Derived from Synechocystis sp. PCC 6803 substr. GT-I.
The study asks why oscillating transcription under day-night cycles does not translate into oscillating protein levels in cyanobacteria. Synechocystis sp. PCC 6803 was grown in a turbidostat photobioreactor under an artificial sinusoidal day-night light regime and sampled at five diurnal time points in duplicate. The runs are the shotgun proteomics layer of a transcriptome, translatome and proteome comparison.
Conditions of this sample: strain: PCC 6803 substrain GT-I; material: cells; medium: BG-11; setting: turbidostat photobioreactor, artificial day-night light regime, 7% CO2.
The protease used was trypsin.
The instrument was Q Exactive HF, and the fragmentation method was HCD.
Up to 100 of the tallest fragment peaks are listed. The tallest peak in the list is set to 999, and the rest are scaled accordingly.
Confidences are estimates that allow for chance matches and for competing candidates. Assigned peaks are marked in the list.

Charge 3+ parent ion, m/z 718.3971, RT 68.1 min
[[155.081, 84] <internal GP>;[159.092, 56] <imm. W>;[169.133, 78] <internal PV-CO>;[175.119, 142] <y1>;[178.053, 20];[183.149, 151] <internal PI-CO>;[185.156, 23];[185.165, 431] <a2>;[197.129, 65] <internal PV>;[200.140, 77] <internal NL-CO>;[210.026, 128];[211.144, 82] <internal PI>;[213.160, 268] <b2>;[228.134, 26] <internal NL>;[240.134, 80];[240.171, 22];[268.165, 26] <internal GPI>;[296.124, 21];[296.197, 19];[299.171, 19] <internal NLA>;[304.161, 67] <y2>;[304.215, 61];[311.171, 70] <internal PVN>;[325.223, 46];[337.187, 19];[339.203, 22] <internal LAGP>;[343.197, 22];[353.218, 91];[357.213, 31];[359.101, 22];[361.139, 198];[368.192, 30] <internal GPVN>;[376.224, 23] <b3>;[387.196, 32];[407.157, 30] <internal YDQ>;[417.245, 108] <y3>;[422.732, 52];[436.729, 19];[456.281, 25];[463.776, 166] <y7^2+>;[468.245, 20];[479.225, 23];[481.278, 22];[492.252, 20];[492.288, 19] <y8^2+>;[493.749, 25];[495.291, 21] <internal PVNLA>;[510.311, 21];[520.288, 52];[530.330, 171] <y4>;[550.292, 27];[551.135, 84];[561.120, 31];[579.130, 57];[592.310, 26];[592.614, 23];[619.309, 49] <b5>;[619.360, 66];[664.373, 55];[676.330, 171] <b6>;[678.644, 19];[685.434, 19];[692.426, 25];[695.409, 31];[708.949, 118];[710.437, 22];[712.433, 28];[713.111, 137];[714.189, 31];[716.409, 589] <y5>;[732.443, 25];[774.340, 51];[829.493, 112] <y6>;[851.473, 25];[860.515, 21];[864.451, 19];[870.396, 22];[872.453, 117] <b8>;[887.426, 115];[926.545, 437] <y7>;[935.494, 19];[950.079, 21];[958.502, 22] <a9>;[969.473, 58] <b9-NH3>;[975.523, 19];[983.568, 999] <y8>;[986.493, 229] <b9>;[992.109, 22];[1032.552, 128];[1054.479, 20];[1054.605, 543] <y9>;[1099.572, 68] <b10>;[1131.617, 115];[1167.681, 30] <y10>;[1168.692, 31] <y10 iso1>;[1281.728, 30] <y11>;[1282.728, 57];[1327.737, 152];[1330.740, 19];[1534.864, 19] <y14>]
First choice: VIYDQGPVNLAGPIWLLER
Reliability: confident
PTMs: none | Molecular formula: C101H157N25O27 | Monoisotopic mass: 2152.1681 Da | Residues the ladder does not order: V1-I2, D4-Q5, P7-V8